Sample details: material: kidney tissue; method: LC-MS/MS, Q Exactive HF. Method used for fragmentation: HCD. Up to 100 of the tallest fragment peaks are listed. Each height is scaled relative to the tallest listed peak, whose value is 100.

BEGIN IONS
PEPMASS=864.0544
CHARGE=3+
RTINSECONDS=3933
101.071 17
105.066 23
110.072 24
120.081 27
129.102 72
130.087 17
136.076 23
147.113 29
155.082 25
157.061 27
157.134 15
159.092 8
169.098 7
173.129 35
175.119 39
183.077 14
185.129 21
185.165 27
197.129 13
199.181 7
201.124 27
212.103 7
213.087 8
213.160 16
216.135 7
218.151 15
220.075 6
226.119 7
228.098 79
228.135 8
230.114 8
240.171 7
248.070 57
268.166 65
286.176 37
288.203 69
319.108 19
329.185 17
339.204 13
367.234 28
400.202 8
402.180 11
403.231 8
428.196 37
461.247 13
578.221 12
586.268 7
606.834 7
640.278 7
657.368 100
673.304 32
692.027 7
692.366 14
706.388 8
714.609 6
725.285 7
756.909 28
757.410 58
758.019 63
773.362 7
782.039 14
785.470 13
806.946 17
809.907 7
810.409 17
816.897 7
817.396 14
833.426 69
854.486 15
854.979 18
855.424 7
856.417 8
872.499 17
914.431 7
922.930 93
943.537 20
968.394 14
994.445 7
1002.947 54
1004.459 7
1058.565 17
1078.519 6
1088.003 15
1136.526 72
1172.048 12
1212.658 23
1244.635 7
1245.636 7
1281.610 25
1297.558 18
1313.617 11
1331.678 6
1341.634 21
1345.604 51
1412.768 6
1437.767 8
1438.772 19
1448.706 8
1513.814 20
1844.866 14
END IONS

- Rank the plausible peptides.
  SC(+57.02)APGLC(+57.02)PDWDSWDASKPVTNAR
Chance of being right: 0.99

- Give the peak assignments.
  [(657.37, "y6"), (922.93, "y16++"), (1136.53, "y20++"), (268.17, "int PGL"), (758.02, "y20+++"), (248.07, "b2"), (1002.95, "y17++"), (175.12, "y1"), (428.20, "int PGLC(+57.02)"), (943.54, "y9"), (319.11, "b3"), (329.19, "y6++"), (872.50, "y8"), (1058.57, "y10"), (1088.00, "y19++"), (854.49, "y8-H2O"), (1844.87, "y16"), (817.40, "y14++ iso1"), (785.47, "y7"), (461.25, "y4"), (339.20, "int APGL"), (1172.05, "y21++"), (159.09, "imm. W"), (640.28, "int PGLC(+57.02)PD"), (1245.64, "y11 iso1"), (914.43, "y16-NH3++"), (816.90, "y14++"), (586.27, "b6"), (1244.64, "y11"), (994.45, "y17-NH3++"), (226.12, "int APG"), (220.08, "a2"), (1331.68, "y12")]